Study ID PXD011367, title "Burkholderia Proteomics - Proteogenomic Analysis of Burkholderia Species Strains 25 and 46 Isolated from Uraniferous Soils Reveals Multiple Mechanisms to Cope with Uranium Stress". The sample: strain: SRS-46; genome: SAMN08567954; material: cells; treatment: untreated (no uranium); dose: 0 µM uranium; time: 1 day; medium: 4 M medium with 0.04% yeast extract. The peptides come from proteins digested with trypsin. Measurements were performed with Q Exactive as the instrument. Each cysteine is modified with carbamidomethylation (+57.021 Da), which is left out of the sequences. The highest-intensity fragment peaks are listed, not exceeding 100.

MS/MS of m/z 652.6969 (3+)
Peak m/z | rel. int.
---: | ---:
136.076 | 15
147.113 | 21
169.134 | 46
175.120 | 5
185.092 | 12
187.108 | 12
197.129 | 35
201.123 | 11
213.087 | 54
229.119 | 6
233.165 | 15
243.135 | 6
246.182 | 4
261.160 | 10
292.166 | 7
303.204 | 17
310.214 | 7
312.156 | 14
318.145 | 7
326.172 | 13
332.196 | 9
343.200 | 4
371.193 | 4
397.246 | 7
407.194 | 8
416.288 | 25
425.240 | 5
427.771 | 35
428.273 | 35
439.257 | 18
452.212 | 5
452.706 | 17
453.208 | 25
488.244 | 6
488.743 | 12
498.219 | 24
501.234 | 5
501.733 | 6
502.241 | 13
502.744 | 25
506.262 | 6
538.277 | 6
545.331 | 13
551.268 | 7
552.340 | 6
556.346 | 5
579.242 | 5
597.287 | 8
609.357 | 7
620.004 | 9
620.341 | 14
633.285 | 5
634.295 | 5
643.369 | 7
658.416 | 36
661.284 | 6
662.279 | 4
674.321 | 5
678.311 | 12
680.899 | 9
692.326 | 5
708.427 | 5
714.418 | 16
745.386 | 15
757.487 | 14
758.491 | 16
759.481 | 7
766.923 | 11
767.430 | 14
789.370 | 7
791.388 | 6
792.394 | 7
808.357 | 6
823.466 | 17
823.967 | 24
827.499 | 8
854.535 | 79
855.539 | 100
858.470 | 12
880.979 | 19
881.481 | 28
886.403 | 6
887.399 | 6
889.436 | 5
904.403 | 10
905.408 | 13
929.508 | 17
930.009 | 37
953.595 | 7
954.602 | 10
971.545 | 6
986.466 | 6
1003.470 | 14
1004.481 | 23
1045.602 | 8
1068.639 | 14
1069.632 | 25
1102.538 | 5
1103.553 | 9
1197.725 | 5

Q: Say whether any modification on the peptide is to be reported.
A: None.

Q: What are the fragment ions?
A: 147.113 (y1), 246.182 (y2), 303.204 (y3), 416.288 (y4), 545.331 (y5), 658.416 (y6), 757.487 (y7), 854.535 (y8), 427.771 (y8++), 953.595 (y9), 1068.639 (y10), 197.129 (b2), 312.156 (b3), 425.240 (b4), 597.287 (b6), 1003.470 (b9), 502.241 (b9++), 1102.538 (b10), 169.134 (a2), 397.246 (a4), 310.214 (int PVI), 326.172 (int PDI), 343.200 (int KDV), 407.194 (int DYK), 439.257 (int PVIE), 498.219 (int PDIGD), 506.262 (int YKDV), 552.340 (int PVIEI), 661.284 (int PDIGDY), 136.076 (immonium Y), 428.273 (y8++ 13C)

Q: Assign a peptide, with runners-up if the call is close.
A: VPDIGDYKDVPVIEIGVK [99%]

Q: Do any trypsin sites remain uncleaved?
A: Missed cleavage count: 1; located after K8.

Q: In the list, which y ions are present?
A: y1, y2, y3, y4, y5, y6, y7, y8, y9 and y10.